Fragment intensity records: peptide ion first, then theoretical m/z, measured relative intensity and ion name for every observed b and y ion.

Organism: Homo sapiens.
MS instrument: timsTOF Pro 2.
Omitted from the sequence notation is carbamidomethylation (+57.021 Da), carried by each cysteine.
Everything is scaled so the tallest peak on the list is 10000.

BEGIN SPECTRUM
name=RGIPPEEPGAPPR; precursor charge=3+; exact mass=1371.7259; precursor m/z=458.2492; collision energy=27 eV
m/z интенсивность отнесение
272.172 3835 y2
297.672 5474 y6(2+)
327.214 3835 b3
369.224 3396 y3
497.283 4968 y5
523.767 4402 y10(2+)
594.336 6792 y6
608.820 8301 y12(2+)
650.362 10000 b6
723.378 3962 y7
779.405 8491 b7
852.421 2013 y8
949.474 2201 y9
END SPECTRUM

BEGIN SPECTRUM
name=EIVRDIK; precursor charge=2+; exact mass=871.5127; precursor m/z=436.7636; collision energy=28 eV
m/z интенсивность отнесение
243.134 317 b2
260.197 1431 y2
342.202 222 b3
375.224 246 y3
498.303 893 b4
531.325 1235 y4
613.330 10000 b5
630.393 6592 y5
726.414 870 b6
743.477 1414 y6
END SPECTRUM

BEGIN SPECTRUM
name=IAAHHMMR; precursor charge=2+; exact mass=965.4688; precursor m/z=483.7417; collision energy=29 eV
m/z интенсивность отнесение
437.200 4404 y3
574.259 8809 y4
711.318 5596 y5
782.355 10000 y6
853.392 5044 y7
END SPECTRUM

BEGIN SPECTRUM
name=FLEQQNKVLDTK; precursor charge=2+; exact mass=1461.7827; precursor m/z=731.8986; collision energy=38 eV
m/z интенсивность отнесение
248.160 4568 y2
261.160 10000 b2
363.187 5186 y3
390.202 5493 b3
476.271 5430 y4
518.261 5615 b4
575.340 5986 y5
646.320 2407 b5
703.435 1666 y6
760.362 5864 b6
817.478 4507 y7
888.457 3643 b7
945.536 5742 y8
987.526 1482 b8
1073.595 3765 y9
1100.610 1420 b9
1202.638 4629 y10
1215.637 8394 b10
END SPECTRUM

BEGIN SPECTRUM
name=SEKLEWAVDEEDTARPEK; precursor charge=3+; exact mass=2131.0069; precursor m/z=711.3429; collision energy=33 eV
m/z интенсивность отнесение
345.177 4136 b3
351.201 4807 y6(2+)
373.208 4326 y3
387.195 3799 b6(2+)
408.714 4519 y7(2+)
422.714 3125 b7(2+)
458.261 5435 b4
537.757 8174 y9(2+)
587.304 3462 b5
595.270 6729 y10(2+)
600.346 2932 y5
644.804 7021 y11(2+)
680.323 4280 y12(2+)
701.394 10000 y6
773.363 3606 y13(2+)
773.383 4712 b6
816.421 3606 y7
837.884 1875 y14(2+)
844.420 4182 b7
894.426 5239 y15(2+)
943.488 1971 b8
945.464 3076 y8
958.473 4087 y16(2+)
993.458 2115 b17(2+)
1058.515 2500 b9
1074.506 1250 y9
1187.558 2212 b10
1189.533 1394 y10
1288.602 2500 y11
1359.639 625 y12
END SPECTRUM

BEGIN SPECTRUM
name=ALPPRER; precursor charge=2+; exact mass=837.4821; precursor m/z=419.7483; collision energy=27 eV
m/z интенсивность отнесение
304.162 6519 y2
460.263 7480 y3
535.335 5630 b5
557.315 10000 y4
654.368 7925 y5
664.378 7407 b6
767.452 4963 y6
END SPECTRUM

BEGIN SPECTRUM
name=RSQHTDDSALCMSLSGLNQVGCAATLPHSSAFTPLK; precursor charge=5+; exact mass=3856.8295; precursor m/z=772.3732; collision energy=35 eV
m/z интенсивность отнесение
357.250 3577 y3
363.170 2886 b6(2+)
372.199 5122 b3
420.683 2966 b7(2+)
458.297 1748 y4
464.199 4553 b8(2+)
499.718 8657 b9(2+)
509.258 854 b4
542.793 10000 y10(2+)
556.260 3293 b10(2+)
610.306 2357 b5
636.275 4146 b11(2+)
649.859 3496 y12(2+)
701.796 5527 b12(2+)
720.896 2399 y14(2+)
725.333 366 b6
745.312 3049 b13(2+)
763.435 2357 y7
801.854 3210 b14(2+)
829.422 3862 y16(2+)
840.359 3577 b7
845.370 3779 b15(2+)
850.467 1057 y8
873.880 6709 b16(2+)
878.956 2603 y17(2+)
927.391 3455 b8
930.422 2520 b17(2+)
987.444 4351 b18(2+)
987.526 1179 y9
998.429 3210 b9
1000.007 3333 y19(2+)
1051.473 1748 b19(2+)
1056.549 1910 y20(2+)
1084.579 3618 y10
1085.060 2439 y21(2+)
1101.007 1423 b20(2+)
1111.513 1708 b10
1128.576 4106 y22(2+)
1197.663 447 y11
1298.710 3660 y12
END SPECTRUM

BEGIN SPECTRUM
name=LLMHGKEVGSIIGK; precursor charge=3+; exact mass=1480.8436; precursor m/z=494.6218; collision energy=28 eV
m/z интенсивность отнесение
227.175 2717 b2
317.218 4465 y3
430.302 2815 y4
495.275 6650 b4
517.334 4272 y5
526.781 1893 b10(2+)
552.296 3496 b5
562.825 3979 y11(2+)
574.356 10000 y6
628.345 2136 y12(2+)
673.424 2233 y7
684.887 2815 y13(2+)
802.467 2913 y8
809.434 2087 b7
908.502 2961 b8
930.562 1165 y9
965.524 3252 b9
987.583 4370 y10
1052.556 2913 b10
1124.642 3738 y11
END SPECTRUM

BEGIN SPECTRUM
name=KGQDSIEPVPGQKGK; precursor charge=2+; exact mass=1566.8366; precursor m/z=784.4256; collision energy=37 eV
m/z интенсивность отнесение
332.229 10000 y3
429.209 9595 b4
460.288 7778 y4
517.309 3435 y5
614.362 8281 y6
629.325 7070 b6
758.368 6162 b7
810.483 4443 y8
939.526 5654 y9
954.489 5454 b9
1052.610 909 y10
1139.642 5654 y11
END SPECTRUM

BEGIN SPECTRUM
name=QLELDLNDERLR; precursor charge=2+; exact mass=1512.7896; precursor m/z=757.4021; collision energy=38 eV
m/z интенсивность отнесение
371.193 5527 b3
444.304 7280 y3
573.347 4385 y4
599.304 10000 b5
688.374 7456 y5
712.388 6143 b6
802.417 4561 y6
915.501 5439 y7
941.457 3948 b8
1030.528 8071 y8
1070.500 5088 b9
1143.612 3948 y9
1272.654 3948 y10
1339.685 3948 b11
END SPECTRUM

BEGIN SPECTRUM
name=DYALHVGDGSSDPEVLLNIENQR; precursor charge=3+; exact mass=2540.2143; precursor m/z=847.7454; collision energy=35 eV
m/z интенсивность отнесение
417.220 4778 y3
443.741 5132 y7(2+)
546.263 8848 y4
609.257 5840 b12(2+)
657.784 7876 b13(2+)
659.347 6284 y5
662.865 5840 y11(2+)
699.346 7256 b6
722.305 9204 b14(2+)
756.367 1858 b7
771.839 8408 b15(2+)
773.390 8672 y6
828.381 5928 b16(2+)
871.394 3452 b8
884.923 2832 b17(2+)
886.474 9116 y7
928.416 4336 b9
941.945 7612 b18(2+)
998.487 4956 b19(2+)
999.558 10000 y8
1102.480 1770 b11
1217.507 3362 b12
1227.669 3894 y10
1443.602 1770 b14
1655.755 797 b16
END SPECTRUM